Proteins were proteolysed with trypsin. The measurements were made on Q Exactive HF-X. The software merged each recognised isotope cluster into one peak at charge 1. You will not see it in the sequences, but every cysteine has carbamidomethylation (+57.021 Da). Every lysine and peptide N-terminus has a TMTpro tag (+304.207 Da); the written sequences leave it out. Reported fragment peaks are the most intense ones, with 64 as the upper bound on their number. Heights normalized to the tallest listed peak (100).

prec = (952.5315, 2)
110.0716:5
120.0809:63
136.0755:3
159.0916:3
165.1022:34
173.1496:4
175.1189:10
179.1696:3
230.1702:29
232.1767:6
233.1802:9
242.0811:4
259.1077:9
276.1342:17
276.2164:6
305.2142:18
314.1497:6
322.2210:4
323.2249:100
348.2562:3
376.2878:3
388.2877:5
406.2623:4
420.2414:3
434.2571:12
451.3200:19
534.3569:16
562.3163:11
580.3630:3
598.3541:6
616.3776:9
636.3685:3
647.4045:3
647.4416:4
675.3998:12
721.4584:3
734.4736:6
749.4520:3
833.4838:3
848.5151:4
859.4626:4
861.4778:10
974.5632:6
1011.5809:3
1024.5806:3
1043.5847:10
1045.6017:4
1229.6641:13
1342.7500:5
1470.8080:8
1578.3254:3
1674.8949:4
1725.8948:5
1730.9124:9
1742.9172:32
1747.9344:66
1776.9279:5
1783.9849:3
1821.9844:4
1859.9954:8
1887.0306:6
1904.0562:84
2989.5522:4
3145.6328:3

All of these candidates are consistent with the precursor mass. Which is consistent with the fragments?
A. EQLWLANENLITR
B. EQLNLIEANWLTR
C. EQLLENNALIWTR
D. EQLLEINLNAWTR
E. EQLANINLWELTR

A

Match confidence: firm, 99%
Ion assignments: 159.0916 Imm-W; 175.1189 y(1); 305.2142 tag ion; 406.2623 a(1); 434.2571 b(1); 562.3163 b(2); 616.3776 y(5); 647.4045 a(3); 675.3998 b(3); 833.4838 a(4); 859.4626 y(7); 861.4778 b(4); 974.5632 b(5); 1043.5847 y(9); 1045.6017 b(6); 1229.6641 y(10); 1342.7500 y(11); 1470.8080 y(12); 1904.0562 precursor